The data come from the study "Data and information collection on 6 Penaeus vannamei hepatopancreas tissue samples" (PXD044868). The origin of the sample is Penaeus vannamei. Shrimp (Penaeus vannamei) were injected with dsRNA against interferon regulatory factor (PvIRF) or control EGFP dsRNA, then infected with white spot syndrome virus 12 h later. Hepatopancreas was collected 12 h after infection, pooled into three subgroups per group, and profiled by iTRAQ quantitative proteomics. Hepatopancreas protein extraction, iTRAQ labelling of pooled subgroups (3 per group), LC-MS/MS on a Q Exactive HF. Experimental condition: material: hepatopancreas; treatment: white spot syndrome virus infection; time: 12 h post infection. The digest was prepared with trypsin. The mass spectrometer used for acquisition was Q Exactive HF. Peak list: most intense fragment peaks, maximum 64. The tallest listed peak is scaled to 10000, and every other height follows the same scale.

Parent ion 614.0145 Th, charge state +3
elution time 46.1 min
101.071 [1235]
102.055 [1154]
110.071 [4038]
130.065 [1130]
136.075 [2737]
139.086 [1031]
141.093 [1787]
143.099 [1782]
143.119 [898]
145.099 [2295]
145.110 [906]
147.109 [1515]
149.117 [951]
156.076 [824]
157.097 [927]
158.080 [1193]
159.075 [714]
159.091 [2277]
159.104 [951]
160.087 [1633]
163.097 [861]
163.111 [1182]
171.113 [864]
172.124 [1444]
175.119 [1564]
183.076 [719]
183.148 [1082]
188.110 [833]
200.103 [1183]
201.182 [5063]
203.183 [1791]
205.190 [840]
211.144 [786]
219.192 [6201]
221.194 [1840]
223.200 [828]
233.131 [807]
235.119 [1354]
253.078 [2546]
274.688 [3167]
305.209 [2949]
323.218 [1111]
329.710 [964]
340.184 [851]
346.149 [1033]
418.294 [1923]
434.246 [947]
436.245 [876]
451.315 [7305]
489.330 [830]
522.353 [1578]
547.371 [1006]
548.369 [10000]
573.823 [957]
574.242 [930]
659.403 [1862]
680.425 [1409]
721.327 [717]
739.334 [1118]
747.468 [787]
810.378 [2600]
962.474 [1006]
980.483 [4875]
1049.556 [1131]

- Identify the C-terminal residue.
  The residue is lysine (K).

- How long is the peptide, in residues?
  Residue count: 14.

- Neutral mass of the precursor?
  From (m/z − 1.00728) × 3 we get 1839.022 Da.

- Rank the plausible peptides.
  HPELFDALGIAQPK(+304.21) 99%

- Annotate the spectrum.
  [(548.369, "y2"), (451.315, "y1"), (980.483, "b9"), (110.071, "immonium H"), (274.688, "y2^2"), (810.378, "b7"), (659.403, "y3-NH3"), (235.119, "b2"), (101.071, "immonium Q"), (102.055, "immonium E"), (739.334, "b6"), (346.149, "b3-H2O"), (962.474, "b9-H2O"), (340.184, "int PEL"), (747.468, "y4"), (721.327, "b6-H2O")]